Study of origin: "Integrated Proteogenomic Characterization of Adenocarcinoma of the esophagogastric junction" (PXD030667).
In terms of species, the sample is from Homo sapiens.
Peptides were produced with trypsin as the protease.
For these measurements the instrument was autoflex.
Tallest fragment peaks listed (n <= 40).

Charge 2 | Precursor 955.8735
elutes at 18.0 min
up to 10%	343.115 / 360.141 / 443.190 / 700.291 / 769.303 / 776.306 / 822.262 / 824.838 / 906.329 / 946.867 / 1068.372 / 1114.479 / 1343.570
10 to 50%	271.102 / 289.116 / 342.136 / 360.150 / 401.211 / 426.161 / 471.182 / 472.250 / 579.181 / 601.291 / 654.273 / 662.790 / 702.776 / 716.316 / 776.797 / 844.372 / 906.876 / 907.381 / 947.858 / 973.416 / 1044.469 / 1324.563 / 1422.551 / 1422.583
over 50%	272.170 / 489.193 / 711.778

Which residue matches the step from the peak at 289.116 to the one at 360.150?
Observed 71.034, residue mass 71.037, matched to alanine (A).

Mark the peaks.
y(2) +PR = 272.17, y(3) +E = 401.21, y(4) +A = 472.25, y(5) +E = 601.29, y(6) +D = 716.32, y(7) +Q = 844.37, y(8) +E = 973.42, y(9) +A = 1044.47, y(12) +PNS[Phospho] = 1422.55, y(12)++ = 711.78, y(13)++ +E = 776.31, b(3) +SNS = 289.12, b(4) +A = 360.15, b(5) +E = 489.19, b(7) +PN = 700.29, y(12)-H3PO4 = 1324.56, y(12)-H3PO4++ = 662.79, y(12)-H2O++ = 702.78, b(3)-H2O = 271.10, b(4)-H2O = 342.14, b(5)-H2O = 471.18, b(8)-H3PO4 = 769.30, precursor-H3PO4++ = 906.88, precursor-H2O++ = 946.87, PNS[Phospho]AE internal = 579.18, precursor-H3PO4++ isotope = 907.38

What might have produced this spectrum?
1. SNSAEPNS[Phospho]AEQDEAEPR - 99%